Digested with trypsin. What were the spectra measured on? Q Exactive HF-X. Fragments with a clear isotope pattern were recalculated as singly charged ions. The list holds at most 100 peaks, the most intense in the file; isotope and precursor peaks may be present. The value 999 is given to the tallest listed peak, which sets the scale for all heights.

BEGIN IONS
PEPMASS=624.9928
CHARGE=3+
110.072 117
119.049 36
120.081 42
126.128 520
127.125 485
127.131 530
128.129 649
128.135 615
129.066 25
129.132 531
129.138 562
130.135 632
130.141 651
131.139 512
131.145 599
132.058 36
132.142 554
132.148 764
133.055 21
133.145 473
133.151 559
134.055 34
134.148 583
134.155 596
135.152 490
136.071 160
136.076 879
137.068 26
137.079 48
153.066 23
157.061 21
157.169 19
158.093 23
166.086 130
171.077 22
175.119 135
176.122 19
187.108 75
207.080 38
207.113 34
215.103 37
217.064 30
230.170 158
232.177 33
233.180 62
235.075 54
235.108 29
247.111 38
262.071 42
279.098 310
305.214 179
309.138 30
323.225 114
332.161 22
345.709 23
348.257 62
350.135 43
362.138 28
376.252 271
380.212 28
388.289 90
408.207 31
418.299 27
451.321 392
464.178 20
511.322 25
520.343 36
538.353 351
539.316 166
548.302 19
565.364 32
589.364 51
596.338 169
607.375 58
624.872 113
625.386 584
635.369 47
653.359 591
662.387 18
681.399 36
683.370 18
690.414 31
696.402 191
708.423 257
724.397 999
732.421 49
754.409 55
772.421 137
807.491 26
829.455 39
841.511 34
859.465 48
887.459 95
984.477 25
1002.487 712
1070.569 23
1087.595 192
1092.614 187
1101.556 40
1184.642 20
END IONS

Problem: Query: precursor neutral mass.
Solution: Evaluating 3 × (m/z − 1.00728) gives 1871.957 Da.

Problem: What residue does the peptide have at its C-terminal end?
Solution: K, lysine.

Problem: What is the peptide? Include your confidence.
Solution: [+304.2071]-AYGGAYDVM[+15.9949]SSK[+304.2071] (confidence 0.99)

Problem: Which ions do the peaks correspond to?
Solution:
m/z 126.128: tag reporter
m/z 127.125: tag reporter
m/z 127.131: tag reporter
m/z 128.129: tag reporter
m/z 128.135: tag reporter
m/z 129.066: int. GA
m/z 129.132: tag reporter
m/z 129.138: tag reporter
m/z 130.135: tag reporter
m/z 130.141: tag reporter
m/z 131.139: tag reporter
m/z 131.145: tag reporter
m/z 132.142: tag reporter
m/z 132.148: tag reporter
m/z 133.145: tag reporter
m/z 133.151: tag reporter
m/z 134.148: tag reporter
m/z 134.155: tag reporter
m/z 135.152: tag reporter
m/z 136.076: imm. Y
m/z 137.079: imm. Y 13C
m/z 187.108: int. DV-CO
m/z 207.080: int. M[+15.9949]S-CO
m/z 207.113: int. AY-CO
m/z 215.103: int. DV
m/z 217.064: int. M[+15.9949]S-H2O
m/z 235.075: int. M[+15.9949]S
m/z 235.108: int. AY
m/z 247.111: int. VM[+15.9949]
m/z 279.098: int. YD
m/z 305.214: intact tag
m/z 348.257: a1
m/z 350.135: int. AYD
m/z 362.138: int. DVM[+15.9949]
m/z 376.252: b1
m/z 451.321: y1
m/z 511.322: a2
m/z 520.343: y2-H2O
m/z 538.353: y2
m/z 539.316: b2
m/z 596.338: b3
m/z 607.375: y3-H2O
m/z 653.359: b4
m/z 696.402: a5
m/z 708.423: y4-CH4SO
m/z 724.397: b5
m/z 754.409: y4-H2O
m/z 772.421: y4
m/z 807.491: y5-CH4SO
m/z 859.465: a6
m/z 887.459: b6
m/z 984.477: b7-H2O
m/z 1002.487: b7
m/z 1101.556: b8